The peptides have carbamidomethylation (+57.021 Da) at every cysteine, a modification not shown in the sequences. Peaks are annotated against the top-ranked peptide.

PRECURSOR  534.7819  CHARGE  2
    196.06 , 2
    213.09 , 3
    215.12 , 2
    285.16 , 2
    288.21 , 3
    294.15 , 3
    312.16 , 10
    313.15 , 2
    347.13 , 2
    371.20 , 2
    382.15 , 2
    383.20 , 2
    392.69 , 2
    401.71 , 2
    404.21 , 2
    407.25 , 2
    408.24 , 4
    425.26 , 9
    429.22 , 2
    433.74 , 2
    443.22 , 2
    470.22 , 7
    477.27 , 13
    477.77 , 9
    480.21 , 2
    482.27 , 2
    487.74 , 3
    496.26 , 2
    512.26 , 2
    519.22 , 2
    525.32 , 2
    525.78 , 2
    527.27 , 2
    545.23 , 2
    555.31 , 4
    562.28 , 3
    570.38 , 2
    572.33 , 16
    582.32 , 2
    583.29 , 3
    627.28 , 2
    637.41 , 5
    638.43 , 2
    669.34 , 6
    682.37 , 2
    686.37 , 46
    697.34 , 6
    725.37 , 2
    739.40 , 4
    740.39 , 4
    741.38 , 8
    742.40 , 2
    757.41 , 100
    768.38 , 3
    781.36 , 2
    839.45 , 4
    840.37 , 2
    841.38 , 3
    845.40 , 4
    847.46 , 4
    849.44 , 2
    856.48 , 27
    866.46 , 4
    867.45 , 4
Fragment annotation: y3 = 425.26 | y4 = 572.33 | y5 = 686.37 | y6 = 757.41 | y7 = 856.48 | y8(2+) = 477.27 | b2 = 213.09 | b3 = 312.16 | b4 = 383.20 | b7 = 781.36 | y3-18 = 407.25 | y3-17 = 408.24 | y4-17 = 555.31 | y5-17 = 669.34 | y6-17 = 740.39 | y7-17 = 839.45 | b3-18 = 294.15 | b5-17 = 480.21 | b6-17 = 627.28 | parent-18(2+) = 525.78 | int(VAN) = 285.16 | int(ANFH) = 470.22 | int(NFHL) = 512.26
Matches:
  DPVANFHLR: 99%
Formula: C48H73N15O13
Mass error: -1.9 ppm
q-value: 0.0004
Order not shown by the fragments: L8-R9

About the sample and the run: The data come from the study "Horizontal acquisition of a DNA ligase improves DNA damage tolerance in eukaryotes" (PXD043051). Organism: Adineta vaga. Experimental condition: material: whole animal soluble protein extract. Proteolysis was carried out with trypsin. Recorded on timsTOF Pro.